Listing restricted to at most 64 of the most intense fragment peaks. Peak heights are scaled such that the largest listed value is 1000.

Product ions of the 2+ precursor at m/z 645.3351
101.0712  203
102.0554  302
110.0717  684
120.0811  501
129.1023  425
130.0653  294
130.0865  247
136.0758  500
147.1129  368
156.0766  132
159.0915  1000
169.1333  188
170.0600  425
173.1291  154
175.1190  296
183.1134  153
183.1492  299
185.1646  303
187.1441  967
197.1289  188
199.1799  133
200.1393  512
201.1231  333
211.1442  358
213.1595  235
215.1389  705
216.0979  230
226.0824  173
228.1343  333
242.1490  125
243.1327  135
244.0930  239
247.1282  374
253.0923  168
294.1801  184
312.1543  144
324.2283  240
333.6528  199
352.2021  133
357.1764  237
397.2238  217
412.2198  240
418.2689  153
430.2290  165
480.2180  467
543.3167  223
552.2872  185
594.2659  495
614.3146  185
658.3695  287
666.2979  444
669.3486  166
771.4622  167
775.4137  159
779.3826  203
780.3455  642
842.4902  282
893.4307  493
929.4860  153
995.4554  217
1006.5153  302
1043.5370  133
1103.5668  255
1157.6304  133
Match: TLSQLGSLENID (90%)
Elemental formula: C54H92N14O22; Monoisotopic mass: 1288.6511 Da; Error: +3.6 ppm; Matched intensity: 20%; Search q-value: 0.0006; Protein: Acetyl-CoA carboxylase (PSYICH_LOCUS350, A0A9P0CJ11); Location: 2433-2444; Taxon: Psylliodes chrysocephalus; Observed mass: 1288.656 Da; Stretches of unproven order: T1-L2, S3-Q4, G6-E9, I11-D12
Interpreted peaks: 101.0712: Imm-Q; 102.0554: Imm-E; 187.1441: a2; 197.1289: b2-H2O; 215.1389: b2; 247.1282: y2; 412.2198: b4-H2O; 430.2290: b4; 543.3167: b5; 669.3486: b7-H2O; 929.4860: b9; 1043.5370: b10

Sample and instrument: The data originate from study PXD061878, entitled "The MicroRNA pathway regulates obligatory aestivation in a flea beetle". Sample: Psylliodes chrysocephalus. The sample: material: whole body, adult females (pool of 4). For digestion, trypsin was used. The spectra come from Q Exactive, and fragmentation was by HCD.